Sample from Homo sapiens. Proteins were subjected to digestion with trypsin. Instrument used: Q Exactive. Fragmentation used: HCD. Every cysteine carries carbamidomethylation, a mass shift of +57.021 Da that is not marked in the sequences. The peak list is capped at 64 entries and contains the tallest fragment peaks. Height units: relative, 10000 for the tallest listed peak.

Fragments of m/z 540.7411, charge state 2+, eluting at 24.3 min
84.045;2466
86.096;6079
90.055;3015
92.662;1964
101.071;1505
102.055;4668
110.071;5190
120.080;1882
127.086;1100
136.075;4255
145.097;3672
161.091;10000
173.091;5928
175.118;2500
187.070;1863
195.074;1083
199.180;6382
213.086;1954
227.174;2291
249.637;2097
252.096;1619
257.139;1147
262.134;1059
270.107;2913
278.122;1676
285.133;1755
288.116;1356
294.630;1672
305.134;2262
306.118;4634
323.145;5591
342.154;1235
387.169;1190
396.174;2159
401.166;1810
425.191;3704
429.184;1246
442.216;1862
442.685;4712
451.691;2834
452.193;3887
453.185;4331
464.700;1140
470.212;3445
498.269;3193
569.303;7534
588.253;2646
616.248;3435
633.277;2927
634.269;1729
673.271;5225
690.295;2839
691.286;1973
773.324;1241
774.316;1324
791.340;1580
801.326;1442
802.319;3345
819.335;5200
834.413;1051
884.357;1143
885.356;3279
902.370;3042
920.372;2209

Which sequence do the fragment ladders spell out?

At charge 2+, a precursor m/z of 540.7411 gives a neutral mass of 1079.468 Da.

Start at 19.018 (water plus a proton) and follow the y series from the C-terminus:
y1 90.055: +71.037 = A
y2 161.091: +71.036 = A
y3 262.134: +101.043 = T
MH+ exceeds the last y ion by 818.34, corresponding to a gap, not read here

b series from the N-terminal end, starting value H+ (1.007):
b? 323.145: +322.138 = a gap, not read here
b? 470.212: +147.067 = F
b? 633.277: +163.065 = Y
b? 690.295: +57.018 = G
b? 819.335: +129.040 = E
b? 920.372: +101.037 = T
What is left from the last b ion to MH+ less water: 142.09 = possibly A + A

These steps get as far as <322.138>FYGETAA, leaving the gaps open.

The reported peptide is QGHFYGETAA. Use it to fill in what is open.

322.138 = QGH (calculated 322.139)
Calculated mass 1079.467 Da; observed 1079.468 Da.

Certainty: near certain, 99%
What each peak is: y1 90.055, y2 161.091, y3 262.134, b3 323.145, b4 470.212, b5 633.277, b6 690.295, b7 819.335, b8 920.372, b3-H2O 305.134, b3-NH3 306.118, b4-NH3 453.185, b5-NH3 616.248, b6-NH3 673.271, b7-H2O 801.326, b7-NH3 802.319, b7-H2O²⁺ 401.166, b8-H2O 902.370, b8-H2O²⁺ 451.691, a1 101.071, a4 442.216, a7 791.340, int TA-CO 145.097, int TA 173.091, int GE 187.070, int HF-CO 257.139, int GET-H2O 270.107, int HF 285.133, int GET 288.116, int GHF 342.154, imm. E-H2O 84.045, imm. E 102.055, imm. H 110.071, imm. F 120.080, imm. Y 136.075